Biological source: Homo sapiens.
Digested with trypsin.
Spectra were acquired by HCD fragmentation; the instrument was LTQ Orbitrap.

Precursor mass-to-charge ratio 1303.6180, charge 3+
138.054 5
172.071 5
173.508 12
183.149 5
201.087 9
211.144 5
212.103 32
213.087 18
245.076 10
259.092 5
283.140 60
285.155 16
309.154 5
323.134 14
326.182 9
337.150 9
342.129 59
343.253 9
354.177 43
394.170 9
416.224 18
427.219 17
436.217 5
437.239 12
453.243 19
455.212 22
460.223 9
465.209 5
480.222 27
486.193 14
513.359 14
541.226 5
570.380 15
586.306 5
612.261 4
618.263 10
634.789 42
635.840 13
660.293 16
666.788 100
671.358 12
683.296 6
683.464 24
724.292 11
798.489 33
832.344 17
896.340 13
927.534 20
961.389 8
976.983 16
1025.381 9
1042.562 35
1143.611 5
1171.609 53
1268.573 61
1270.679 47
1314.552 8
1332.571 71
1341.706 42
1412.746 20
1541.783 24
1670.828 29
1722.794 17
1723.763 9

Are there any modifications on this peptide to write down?
Yes, the peptide carries a TMT 6/10/11-plex tag on the N-terminus and oxidation on M35.

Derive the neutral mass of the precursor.
The calculation (m/z − 1.00728) × 3 returns 3907.832 Da.

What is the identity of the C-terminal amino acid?
M, methionine.

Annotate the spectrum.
[(480.22, "y4"), (724.29, "y6 +ED"), (896.34, "y8 +GD"), (1025.38, "y9 +E"), (618.26, "y11++ +PL"), (1332.57, "y12 +P"), (666.79, "y12++"), (343.25, "b1 +(+229.16)-L"), (513.36, "b3 +GL"), (570.38, "b4 +G"), (683.46, "b5 +I"), (798.49, "b6 +D"), (927.53, "b7 +E"), (1042.56, "b8 +D"), (1171.61, "b9 +E"), (1270.68, "b10 +V"), (1341.71, "b11 +A"), (1412.75, "b12 +A"), (1541.78, "b13 +E"), (1670.83, "b14 +E"), (416.22, "y4-CH4SO"), (660.29, "y6-CH4SO"), (832.34, "y8-CH4SO"), (961.39, "y9-CH4SO"), (1268.57, "y12-CH4SO"), (1314.55, "y12-H2O"), (634.79, "y12-CH4SO++"), (1143.61, "a9"), (183.15, "int(IP-CO)"), (201.09, "int(AE)"), (211.14, "int(IP)"), (212.10, "int(PN)"), (213.09, "int(PD)"), (245.08, "int(DE)"), (259.09, "int(EE)"), (283.14, "int(PNA)"), (342.13, "int(PDE)"), (354.18, "int(PNAA)"), (437.24, "int(EIPP)"), (453.24, "int(PNAAV)"), (455.21, "int(PDEI)")]

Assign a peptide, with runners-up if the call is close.
  (+229.16)-LGLGIDEDEVAAEEPNAAVPDEIPPLEGDEDASRM(+15.99) - 99%